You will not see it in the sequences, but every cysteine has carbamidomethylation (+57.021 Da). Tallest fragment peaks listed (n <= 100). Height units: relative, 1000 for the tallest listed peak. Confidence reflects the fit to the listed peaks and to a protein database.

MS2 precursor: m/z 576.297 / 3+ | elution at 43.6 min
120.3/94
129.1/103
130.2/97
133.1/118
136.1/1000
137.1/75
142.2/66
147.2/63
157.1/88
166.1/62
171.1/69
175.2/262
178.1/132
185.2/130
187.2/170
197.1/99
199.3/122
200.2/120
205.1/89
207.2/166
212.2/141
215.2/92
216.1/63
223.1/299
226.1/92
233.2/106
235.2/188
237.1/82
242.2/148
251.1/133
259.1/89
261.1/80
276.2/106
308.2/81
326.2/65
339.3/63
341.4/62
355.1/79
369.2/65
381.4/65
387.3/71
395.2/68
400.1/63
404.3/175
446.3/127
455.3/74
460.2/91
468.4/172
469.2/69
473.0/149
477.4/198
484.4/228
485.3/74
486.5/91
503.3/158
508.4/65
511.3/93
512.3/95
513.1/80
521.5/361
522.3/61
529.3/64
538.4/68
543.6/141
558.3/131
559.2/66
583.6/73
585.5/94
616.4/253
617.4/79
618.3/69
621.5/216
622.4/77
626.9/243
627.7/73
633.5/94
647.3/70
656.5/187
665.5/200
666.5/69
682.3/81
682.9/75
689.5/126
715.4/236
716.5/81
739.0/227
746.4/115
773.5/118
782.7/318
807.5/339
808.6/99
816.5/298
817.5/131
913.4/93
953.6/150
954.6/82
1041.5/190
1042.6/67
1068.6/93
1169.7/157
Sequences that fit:
1. ITMEPNPHWHPVLR	high
Modified residues: none
Formula: C79H119N23O19S
Calculated mass: 1725.8773 Da
Share of listed intensity explained: 22%
Cleavages seen: 9 of 13
Protein match: Alpha-ketoglutarate-dependent dioxygenase alkB homolog 3 (ALKBH3, Q96Q83)
Location: 146-159
Neutral mass: 1725.869 Da
Peaks accounted for:
157.1: y1-H2O
175.2: y1
187.2: a2
197.1: b2-H2O
215.2: b2
387.3: y3
404.3: y6++
473.0: y7++
484.4: y4
485.3: y4 isotope
521.5: y8++
621.5: y5
626.9: y10++
807.5: y6
808.6: y6 isotope
1041.5: y8
1042.6: y8 isotope

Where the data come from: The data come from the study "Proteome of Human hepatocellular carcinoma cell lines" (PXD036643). Taxon: Homo sapiens. Sample conditions: run type: fraction series; strain: HCCLM3; material: cultured cells; health: hepatocellular carcinoma; medium: DMEM with 10% fetal bovine serum; extract: whole-cell lysate tryptic peptides, high-pH reversed-phase fractionated; fraction: 6. Enzyme used for proteolysis: trypsin. MS instrument: Q Exactive HF | fragmentation: HCD. Fragment masses are of low resolution, good to about 0.5 m/z.